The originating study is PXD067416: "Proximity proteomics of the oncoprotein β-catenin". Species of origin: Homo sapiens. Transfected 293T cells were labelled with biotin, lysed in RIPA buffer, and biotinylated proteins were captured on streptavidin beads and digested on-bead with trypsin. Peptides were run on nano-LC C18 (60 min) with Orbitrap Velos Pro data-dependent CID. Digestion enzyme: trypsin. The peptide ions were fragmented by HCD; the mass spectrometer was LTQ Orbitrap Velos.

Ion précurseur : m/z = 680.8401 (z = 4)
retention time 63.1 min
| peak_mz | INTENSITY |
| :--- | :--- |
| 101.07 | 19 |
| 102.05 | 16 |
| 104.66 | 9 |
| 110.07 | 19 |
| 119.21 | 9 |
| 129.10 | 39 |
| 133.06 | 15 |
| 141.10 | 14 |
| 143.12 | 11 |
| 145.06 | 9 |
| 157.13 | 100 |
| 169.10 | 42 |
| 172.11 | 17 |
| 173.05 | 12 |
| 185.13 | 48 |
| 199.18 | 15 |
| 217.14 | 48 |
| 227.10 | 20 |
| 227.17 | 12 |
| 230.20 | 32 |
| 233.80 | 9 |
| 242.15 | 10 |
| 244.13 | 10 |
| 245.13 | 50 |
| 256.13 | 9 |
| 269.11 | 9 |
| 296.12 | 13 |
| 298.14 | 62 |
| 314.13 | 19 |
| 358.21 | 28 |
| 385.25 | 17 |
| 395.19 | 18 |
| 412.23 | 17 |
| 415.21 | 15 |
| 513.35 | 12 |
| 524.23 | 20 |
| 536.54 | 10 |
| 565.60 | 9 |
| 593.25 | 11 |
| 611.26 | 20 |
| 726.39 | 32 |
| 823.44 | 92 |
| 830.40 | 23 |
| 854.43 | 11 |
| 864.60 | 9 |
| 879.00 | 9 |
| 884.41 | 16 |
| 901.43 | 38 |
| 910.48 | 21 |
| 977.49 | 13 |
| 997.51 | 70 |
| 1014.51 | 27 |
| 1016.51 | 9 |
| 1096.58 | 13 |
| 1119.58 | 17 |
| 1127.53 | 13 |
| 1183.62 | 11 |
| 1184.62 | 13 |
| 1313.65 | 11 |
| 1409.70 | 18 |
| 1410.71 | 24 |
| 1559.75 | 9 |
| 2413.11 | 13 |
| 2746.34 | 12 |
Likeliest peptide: AIDGGKNTSGLPAEPESVSSPPTLHMK 0.90
Modifications: none; Error: -6.4 ppm; Matched intensity: 55%; Bond coverage: 11 of 26; Source protein: MAX gene-associated protein (MGA, Q8IWI9); Residues: 2944-2970
Ions assigned: {"157.13": "a2", "823.44": "y7", "997.51": "y9", "298.14": "PAE internal", "185.13": "b2", "129.10": "y1-H2O", "901.43": "b10", "726.39": "y6", "1014.51": "b11", "1410.71": "y13 isotope", "910.48": "y8", "611.26": "PAEPES internal", "524.23": "PAEPE internal", "314.13": "PES internal", "110.07": "H immonium", "1409.70": "y13", "395.19": "PAEP internal", "412.23": "y7^2+", "102.05": "E immonium", "884.41": "b10-NH3", "415.21": "y3", "1096.58": "y10", "296.12": "PES-H2O internal", "1183.62": "y11"}
Likely co-fragmented peptide: MILIQDGSQNTNVDKPLR (3+, m/z 681.36): b2 245.13, b3 358.21, y3 385.25, y4 513.35, y10 1184.62